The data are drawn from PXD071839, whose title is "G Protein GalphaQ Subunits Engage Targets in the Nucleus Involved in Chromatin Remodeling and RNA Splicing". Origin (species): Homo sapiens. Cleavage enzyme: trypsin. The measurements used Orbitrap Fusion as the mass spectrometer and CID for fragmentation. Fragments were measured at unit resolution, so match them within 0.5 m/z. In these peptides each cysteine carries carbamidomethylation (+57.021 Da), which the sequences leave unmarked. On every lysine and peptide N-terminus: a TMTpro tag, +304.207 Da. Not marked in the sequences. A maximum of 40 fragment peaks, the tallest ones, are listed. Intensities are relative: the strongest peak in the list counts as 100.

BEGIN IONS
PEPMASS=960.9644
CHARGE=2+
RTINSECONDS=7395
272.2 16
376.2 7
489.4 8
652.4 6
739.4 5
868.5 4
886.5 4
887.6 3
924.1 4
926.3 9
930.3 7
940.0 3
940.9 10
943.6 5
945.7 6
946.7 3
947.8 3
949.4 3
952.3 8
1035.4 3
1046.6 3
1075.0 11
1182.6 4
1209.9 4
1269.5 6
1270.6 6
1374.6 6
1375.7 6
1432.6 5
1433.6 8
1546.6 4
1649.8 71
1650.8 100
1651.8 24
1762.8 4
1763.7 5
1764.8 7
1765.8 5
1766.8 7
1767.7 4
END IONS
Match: AIYSFCSQICDPR
Chance of being right: 99%
Modified residues: only the fixed ones
Elemental formula: C77[13C]7H130N20[15N]2O25S2
Calculated mass: 1919.9194 Da
Mass error: -2.7 ppm
Matched intensity: 41%
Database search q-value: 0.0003
Species: Homo sapiens
Measured neutral mass: 1919.914 Da
Order taken from the database: S7-I9, C10-D11, P12-R13
What each peak is:
y2 272.2
b1 376.2
b2 489.4
b3 652.4
b4 739.4
b5-H2O 868.5
b5 886.5
precursor-H2O^2 952.3
y8 1035.4
b6 1046.6
y9 1182.6
y10 1269.5
y10 iso1 1270.6
b9 1374.6
b9 iso1 1375.7
y11 1432.6
b11 1649.8